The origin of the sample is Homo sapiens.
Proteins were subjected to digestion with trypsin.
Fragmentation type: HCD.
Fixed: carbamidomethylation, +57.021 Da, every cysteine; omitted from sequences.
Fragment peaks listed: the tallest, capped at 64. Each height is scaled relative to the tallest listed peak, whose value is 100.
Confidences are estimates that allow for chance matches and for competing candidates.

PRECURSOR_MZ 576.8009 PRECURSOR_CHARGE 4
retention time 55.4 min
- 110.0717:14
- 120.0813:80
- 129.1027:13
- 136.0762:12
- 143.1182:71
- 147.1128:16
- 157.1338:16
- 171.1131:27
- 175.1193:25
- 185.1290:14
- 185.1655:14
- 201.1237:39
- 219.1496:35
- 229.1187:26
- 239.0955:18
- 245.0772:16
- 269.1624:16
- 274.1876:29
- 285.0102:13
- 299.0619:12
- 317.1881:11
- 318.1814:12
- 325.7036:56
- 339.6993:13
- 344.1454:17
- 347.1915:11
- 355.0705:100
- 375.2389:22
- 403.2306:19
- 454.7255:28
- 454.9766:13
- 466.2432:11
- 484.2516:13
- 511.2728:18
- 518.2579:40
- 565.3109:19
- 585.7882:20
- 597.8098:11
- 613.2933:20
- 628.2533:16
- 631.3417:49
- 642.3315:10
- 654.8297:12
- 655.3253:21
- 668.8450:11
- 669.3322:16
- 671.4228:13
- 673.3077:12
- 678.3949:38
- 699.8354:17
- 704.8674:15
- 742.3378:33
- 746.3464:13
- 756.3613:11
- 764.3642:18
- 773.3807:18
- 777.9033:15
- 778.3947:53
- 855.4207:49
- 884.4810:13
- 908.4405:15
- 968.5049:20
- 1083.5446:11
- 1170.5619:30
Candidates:
1) HKAQ[+0.9840]VLVEDISDILEEHAEK (99%)
Chemical formula: C100H162N26O36
Monoisotopic mass: 2303.1645 Da
Error: +4.3 ppm
Backbone bonds with an ion: 15 of 19
Protein match: Rho guanine nucleotide exchange factor 16 (ARHGEF16, Q5VV41)
Order taken from the database: H1-Q4, A18-E19
Ion assignments: 110.0717 immonium H | 129.1027 y1-H2O | 147.1128 y1 | 339.6993 b6++ | 344.1454 internal-VED | 347.1915 y3 | 466.2432 b4 | 484.2516 y4 | 511.2728 b9++ | 565.3109 b5 | 585.7882 y10++ | 613.2933 y5 | 642.3315 y11++ | 668.8450 b12++ | 678.3949 b6 | 699.8354 y12++ | 742.3378 y6 | 764.3642 y13++ | 855.4207 y7 | 968.5049 y8 | 1083.5446 y9 | 1170.5619 y10